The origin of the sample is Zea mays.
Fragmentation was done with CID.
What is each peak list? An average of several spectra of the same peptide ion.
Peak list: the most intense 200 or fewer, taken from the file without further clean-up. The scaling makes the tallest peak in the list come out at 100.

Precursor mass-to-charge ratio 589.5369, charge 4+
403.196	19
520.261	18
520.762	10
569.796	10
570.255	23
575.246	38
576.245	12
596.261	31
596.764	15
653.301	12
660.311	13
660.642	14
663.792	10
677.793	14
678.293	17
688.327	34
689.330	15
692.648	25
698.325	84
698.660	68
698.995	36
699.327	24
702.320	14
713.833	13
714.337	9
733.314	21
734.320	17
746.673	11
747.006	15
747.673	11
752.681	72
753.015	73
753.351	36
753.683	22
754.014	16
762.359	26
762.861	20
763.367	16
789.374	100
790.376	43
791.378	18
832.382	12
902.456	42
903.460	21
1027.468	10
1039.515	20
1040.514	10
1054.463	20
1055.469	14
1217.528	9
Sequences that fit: {"VYNSRPDPC(+57.02)GAVHITIGDGGNR": "99%"}
Mods: carbamidomethylation on C9 | Monoisotopic mass: 2354.1186 Da | Order not shown by the fragments: S4-D7, C9-A11, G17-D18, G19-R22
What each peak is: 789.374: y8 | 698.325: y20^3 | 753.015: y21^3+i | 752.681: y21^3 | 698.660: y20^3+i | 790.376: y8+i | 902.456: y9 | 575.246: y6 | 753.351: y21^3+2i | 698.995: y20^3+2i | 688.327: y7 | 762.359: y15^2 | 699.327: y20^3+3i | 753.683: y21^3+3i | 903.460: y9+i | 1039.515: y10 | 762.861: y15^2+i | 403.196: y4 | 520.261: y10^2 | 791.378: y8+2i | 763.367: y15^2+2i | 689.330: y7+i | 660.642: y19^3+i | 713.833: y14^2 | 660.311: y19^3 | 576.245: y6+i | 832.382: b7 | 569.796: y11^2 | 520.762: y10^2+i | 1040.514: y10+i | 1217.528: b11 | 714.337: y14^2+i